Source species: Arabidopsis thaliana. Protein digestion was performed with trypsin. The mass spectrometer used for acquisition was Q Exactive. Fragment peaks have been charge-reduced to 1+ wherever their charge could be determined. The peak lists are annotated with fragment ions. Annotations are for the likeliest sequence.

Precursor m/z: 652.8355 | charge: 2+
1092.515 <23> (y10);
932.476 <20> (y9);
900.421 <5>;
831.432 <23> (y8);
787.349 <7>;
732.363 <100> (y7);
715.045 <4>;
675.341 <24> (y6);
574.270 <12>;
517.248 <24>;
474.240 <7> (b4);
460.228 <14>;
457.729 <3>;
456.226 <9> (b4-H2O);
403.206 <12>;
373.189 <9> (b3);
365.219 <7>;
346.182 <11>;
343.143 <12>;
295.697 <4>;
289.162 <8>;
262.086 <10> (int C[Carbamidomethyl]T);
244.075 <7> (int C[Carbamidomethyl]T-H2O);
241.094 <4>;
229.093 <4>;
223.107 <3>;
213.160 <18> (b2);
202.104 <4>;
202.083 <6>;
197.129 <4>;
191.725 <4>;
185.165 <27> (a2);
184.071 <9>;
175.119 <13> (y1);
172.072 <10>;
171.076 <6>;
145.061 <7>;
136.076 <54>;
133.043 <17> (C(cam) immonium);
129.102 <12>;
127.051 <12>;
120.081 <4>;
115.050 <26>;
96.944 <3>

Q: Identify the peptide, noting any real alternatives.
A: IVC[Carbamidomethyl]TVGPSTNTR [99%]

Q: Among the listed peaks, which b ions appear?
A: b2, b3 and b4.

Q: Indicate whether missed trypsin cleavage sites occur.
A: No site was missed.

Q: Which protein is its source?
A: Plastidial pyruvate kinase 2 (PKP2, Q9FLW9), residues 114 to 125; number of other genes with the same peptide: 1.